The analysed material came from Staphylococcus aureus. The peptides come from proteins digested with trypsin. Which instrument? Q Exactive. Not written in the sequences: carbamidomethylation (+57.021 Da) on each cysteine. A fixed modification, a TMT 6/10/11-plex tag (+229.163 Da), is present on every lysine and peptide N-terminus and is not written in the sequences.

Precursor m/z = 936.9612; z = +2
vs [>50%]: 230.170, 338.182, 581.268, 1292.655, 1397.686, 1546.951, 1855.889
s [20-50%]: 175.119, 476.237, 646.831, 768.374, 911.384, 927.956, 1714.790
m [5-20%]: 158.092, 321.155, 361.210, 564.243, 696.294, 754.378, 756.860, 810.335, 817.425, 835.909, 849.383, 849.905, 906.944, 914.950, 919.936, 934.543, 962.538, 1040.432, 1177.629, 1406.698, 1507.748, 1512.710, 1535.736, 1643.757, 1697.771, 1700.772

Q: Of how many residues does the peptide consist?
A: The peptide is 11 residues long.

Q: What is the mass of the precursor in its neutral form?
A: Computed: 1871.908 Da. Method: (m/z − 1.00728) × 2.

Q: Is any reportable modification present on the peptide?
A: No, there is none to report.

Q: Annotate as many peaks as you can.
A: {"y1": 175.12, "y2": 338.18, "y4": 581.27, "y5": 696.29, "y6": 810.34, "y7": 911.38, "y8": 1040.43, "y9": 1397.69, "y10": 1512.71, "y10^2": 756.86, "b1": 361.21, "b2": 476.24, "b4": 962.54, "b6": 1177.63, "b7": 1292.66, "b7^2": 646.83, "b8": 1406.70, "b9": 1535.74, "b9^2": 768.37, "b10^2": 849.91, "y1-NH3": 158.09, "y2-NH3": 321.16, "y4-NH3": 564.24, "a4": 934.54, "a9": 1507.75, "precursor-H2O^2": 927.96, "tag ion": 230.17}

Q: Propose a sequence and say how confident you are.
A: MDKETNDNEYR (prob. 0.99)

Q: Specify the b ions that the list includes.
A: b1, b2, b4, b6, b7, b8, b9 and b10.

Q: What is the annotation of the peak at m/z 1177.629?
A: m/z 1177.629: b6, the first 6 residues (MDKETN), charge 1+.